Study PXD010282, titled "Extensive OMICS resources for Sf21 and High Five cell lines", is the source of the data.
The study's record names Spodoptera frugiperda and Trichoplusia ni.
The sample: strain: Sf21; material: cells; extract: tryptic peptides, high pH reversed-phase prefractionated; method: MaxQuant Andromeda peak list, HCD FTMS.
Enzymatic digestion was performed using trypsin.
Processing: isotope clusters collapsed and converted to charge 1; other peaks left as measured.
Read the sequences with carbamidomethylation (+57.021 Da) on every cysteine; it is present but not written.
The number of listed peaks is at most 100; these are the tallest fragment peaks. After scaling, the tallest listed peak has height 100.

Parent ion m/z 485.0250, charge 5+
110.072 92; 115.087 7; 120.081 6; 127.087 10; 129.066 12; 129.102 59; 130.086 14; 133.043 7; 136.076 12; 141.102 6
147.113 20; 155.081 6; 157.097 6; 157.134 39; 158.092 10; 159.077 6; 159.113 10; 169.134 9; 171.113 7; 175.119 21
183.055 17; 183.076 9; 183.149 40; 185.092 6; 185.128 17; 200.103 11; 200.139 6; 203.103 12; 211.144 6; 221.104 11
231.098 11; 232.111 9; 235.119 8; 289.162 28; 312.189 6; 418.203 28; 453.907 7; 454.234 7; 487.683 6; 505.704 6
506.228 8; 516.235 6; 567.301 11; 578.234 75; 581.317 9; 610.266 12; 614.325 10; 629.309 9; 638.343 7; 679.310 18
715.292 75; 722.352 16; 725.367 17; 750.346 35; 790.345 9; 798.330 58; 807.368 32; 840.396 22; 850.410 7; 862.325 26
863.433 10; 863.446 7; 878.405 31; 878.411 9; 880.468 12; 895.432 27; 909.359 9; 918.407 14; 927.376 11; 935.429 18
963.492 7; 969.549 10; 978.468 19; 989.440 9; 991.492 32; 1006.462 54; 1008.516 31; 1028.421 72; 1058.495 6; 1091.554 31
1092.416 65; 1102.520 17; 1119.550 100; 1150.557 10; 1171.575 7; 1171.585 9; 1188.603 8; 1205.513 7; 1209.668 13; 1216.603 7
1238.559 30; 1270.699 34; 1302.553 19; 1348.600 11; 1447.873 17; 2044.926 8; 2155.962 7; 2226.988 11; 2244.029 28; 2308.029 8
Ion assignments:
175.119,y1
289.162,y3
418.203,y4
578.234,y5
715.292,y6
862.325,y7
1092.416,y9
1205.513,y10
1302.553,y11
2308.029,y19
185.128,b2
629.309,b5
863.433,b7
991.492,b8
1119.550,b9
1216.603,b10
158.092,y1-17
798.330,y7-64
927.376,y8-64
487.683,y8-17^2
1028.421,y9-64
1238.559,y11-64
2044.926,y17-64
2244.029,y19-64
1102.520,b9-17
157.134,a2
963.492,a8
1091.554,a9
1188.603,a10
312.189,internal PIT
516.235,internal AQCR
110.072,imm H
133.043,imm C(cam)
Peptide call: IAQCRPHQQPITEM[Oxidation]HCEGGR
ID confidence: confident
Formula: C97H157N35O32S3
Theoretical neutral mass: 2420.0896 Da
Backbone bonds with an ion: 14 of 19
Precursor neutral mass: 2420.089 Da